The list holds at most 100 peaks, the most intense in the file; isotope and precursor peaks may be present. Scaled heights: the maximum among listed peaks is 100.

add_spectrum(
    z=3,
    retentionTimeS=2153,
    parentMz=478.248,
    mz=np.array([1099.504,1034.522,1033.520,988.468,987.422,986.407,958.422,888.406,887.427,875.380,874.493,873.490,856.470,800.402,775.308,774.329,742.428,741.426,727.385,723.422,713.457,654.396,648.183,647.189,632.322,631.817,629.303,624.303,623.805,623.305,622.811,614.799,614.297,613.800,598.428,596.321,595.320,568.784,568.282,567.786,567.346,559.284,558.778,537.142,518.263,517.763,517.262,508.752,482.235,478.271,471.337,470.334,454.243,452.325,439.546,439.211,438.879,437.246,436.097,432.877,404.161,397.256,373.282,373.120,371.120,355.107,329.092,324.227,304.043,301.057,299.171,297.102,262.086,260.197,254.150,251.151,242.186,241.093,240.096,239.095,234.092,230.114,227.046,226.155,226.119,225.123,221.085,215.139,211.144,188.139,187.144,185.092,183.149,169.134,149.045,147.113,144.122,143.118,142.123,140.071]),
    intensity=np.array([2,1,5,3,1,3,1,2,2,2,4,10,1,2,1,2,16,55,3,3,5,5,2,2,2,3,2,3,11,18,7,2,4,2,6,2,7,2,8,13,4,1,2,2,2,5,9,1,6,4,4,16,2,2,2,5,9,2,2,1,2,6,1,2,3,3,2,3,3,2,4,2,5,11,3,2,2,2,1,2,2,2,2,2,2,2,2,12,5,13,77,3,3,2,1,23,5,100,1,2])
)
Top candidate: (+57.02)-LQTC(+57.02)C(+57.02)DKPLLK
Assignment confidence: 90%
Alternative assignments: none close
Modifications: carbamidomethylation on the N-terminus, carbamidomethylation on C4 and carbamidomethylation on C5
Chemical formula: C60H105N17O19S2
Bonds covered: 10 of 10
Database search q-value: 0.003
Residues whose order the peaks leave open: none
Marked peaks:
ion	m/z
a1+	143.118
a1+ M+1	144.122
y1+	147.113
int. PL-CO	183.149
y3++	187.144
int. PL	211.144
int. KP	226.155
int. QT	230.114
int. TC(+57.02)-CO	234.092
y2-H2O+	242.186
y2+	260.197
int. TC(+57.02)	262.086
b2+	299.171
int. PLL	324.227
y3+	373.282
int. C(+57.02)DK	404.161
int. C(+57.02)C(+57.02)D	436.097
y7++	437.246
y4-H2O+	452.325
y4+	470.334
y4+ M+1	471.337
y8-NH3++	508.752
y8++	517.262
y8++ M+1	517.763
y8++ M+2	518.263
int. TC(+57.02)C(+57.02)D	537.142
y9-H2O++	558.778
y9-H2O++ M+1	559.284
y9++	567.786
y9++ M+1	568.282
y9++ M+2	568.784
y5+	598.428
y10-H2O++	622.811
y10-NH3++	623.305
y10-NH3++ M+1	623.805
y10-NH3++ M+2	624.303
y10++	631.817
y10++ M+1	632.322
y6+	713.457
y7+	873.490
y7+ M+1	874.493
y8+	1033.520
y8+ M+1	1034.522

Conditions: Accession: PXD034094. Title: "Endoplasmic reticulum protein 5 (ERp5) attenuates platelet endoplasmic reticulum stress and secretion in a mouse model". The sample material stems from Mus musculus. Sample details: genotype: wild type; material: platelet releasate; treatment: thrombin 0.5 U/ml; time: 5 min; sex: male. Proteolytic enzyme: trypsin. MS instrument: Q Exactive HF | fragmentation: HCD.